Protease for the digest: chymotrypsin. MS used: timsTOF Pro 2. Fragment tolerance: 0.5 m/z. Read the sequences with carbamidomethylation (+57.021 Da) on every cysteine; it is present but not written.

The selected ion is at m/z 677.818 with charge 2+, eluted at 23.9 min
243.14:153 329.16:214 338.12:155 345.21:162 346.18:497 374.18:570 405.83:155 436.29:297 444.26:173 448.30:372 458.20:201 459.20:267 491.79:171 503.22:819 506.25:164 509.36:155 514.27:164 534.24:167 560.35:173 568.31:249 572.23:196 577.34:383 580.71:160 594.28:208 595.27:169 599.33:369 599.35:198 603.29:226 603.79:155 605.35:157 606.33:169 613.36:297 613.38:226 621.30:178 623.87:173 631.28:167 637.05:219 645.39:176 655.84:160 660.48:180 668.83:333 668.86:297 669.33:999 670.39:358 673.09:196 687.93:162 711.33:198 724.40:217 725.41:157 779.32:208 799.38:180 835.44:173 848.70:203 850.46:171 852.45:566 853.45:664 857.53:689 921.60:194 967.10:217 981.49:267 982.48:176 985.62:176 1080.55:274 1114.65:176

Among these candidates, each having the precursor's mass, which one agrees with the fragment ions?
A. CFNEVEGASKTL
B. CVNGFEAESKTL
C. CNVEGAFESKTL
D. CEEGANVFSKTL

Option C.

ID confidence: secure
Peaks accounted for: 346.18 -> a3, 374.18 -> b3, 448.30 -> y4, 503.22 -> b4, 560.35 -> y5-NH3 or b5, 577.34 -> y5, 631.28 -> b6, 668.83 -> prec-H2O^2, 724.40 -> y6, 835.44 -> y8-NH3, 852.45 -> y8, 981.49 -> y9, 982.48 -> y9 iso1, 1080.55 -> y10